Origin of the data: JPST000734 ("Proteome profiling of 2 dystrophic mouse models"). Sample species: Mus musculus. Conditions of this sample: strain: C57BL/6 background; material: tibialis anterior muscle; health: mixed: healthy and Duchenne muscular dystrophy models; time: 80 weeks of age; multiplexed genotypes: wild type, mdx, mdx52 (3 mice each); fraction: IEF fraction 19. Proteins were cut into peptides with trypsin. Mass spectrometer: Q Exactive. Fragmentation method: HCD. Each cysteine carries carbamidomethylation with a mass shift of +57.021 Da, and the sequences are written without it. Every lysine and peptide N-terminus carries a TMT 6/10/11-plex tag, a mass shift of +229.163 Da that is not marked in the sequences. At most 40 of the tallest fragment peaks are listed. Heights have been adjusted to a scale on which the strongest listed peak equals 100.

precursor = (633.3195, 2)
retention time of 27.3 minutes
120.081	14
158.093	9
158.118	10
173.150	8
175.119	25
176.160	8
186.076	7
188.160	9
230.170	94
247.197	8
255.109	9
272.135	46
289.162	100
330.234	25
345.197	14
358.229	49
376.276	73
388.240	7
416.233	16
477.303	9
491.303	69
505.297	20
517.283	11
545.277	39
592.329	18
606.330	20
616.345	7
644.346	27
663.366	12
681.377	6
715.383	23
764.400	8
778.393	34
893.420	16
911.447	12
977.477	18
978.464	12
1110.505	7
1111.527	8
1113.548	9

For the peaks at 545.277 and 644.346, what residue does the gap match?
The gap is 99.069, which matches valine (V), residue mass 99.068.

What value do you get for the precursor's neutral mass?
Evaluating 2 × (m/z − 1.00728) gives 1264.624 Da.

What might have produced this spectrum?
GEEVAFDNR [99%]

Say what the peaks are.
m/z 175.119: y1
m/z 289.162: y2
m/z 416.233: b2
m/z 545.277: b3
m/z 644.346: b4
m/z 715.383: b5
m/z 977.477: b7
m/z 158.093: y1-NH3
m/z 272.135: y2-NH3
m/z 388.240: a2
m/z 517.283: a3
m/z 120.081: imm F
m/z 230.170: tag ion

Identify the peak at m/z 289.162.
m/z 289.162 is assigned as y2, that is, the last 2 residues (NR), charge 1+.

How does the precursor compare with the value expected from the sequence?
The calculated m/z is 633.3198, so the error is -0.5 ppm.